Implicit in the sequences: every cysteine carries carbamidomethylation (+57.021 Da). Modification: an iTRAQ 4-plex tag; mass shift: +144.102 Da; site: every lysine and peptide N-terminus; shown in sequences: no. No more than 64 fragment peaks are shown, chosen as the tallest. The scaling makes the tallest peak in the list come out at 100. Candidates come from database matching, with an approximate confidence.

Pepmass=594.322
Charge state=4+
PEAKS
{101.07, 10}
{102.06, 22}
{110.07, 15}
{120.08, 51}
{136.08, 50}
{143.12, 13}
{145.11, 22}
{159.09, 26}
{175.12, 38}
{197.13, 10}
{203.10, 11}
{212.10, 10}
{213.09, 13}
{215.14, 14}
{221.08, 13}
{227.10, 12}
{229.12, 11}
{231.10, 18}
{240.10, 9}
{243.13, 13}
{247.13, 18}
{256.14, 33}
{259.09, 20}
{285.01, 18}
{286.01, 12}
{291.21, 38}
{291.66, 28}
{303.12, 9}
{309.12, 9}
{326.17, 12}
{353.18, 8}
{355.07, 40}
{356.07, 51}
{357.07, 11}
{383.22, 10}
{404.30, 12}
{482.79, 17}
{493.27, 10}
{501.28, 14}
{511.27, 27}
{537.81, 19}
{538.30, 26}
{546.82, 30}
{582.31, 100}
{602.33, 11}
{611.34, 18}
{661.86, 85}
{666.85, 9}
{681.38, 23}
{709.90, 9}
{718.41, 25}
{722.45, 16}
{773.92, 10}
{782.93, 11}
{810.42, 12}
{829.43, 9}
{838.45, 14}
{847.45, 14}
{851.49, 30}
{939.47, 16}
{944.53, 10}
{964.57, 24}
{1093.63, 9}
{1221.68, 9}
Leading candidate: HTQAVEELTEQLEQFKR 0.99
Modified residues: only the fixed ones
Monoisotopic mass: 2373.2532 Da
Intensity explained: 69%
Cleavages seen: 13 of 16
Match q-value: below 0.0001
From protein: Myosin-11 (Myh11, O08638)
Protein positions: 1201-1217
Organism: Mus musculus
Measured neutral mass: 2373.259 Da
Annotation:
ion	m/z
Imm-Q	101.07
Imm-E	102.06
Imm-H	110.07
Imm-F	120.08
intact tag	145.11
y1	175.12
int LT-H2O	197.13
int TE-CO	203.10
int TE-H2O	213.09
int LT	215.14
int VE	229.12
int TE	231.10
int EL	243.13
b3-H2O(2+)	247.13
b3(2+)	256.14
int EE	259.09
b4(2+)	291.66
b2	383.22
y6(2+)	482.79
b3-H2O	493.27
b3	511.27
y7-H2O(2+)	537.81
y7-NH3(2+)	538.30
y7(2+)	546.82
b4	582.31
y8-H2O(2+)	602.33
y8(2+)	611.34
y9(2+)	661.86
b5	681.38
y10-NH3(2+)	709.90
y10(2+)	718.41
y4	722.45
y11-H2O(2+)	773.92
y11(2+)	782.93
b6	810.42
y12-H2O(2+)	838.45
y12(2+)	847.45
y5	851.49
b7	939.47
y6	964.57
y8	1221.68

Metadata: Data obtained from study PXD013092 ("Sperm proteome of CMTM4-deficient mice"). Material from Mus musculus was analysed. The protease here was trypsin. The measurements were made on Q Exactive.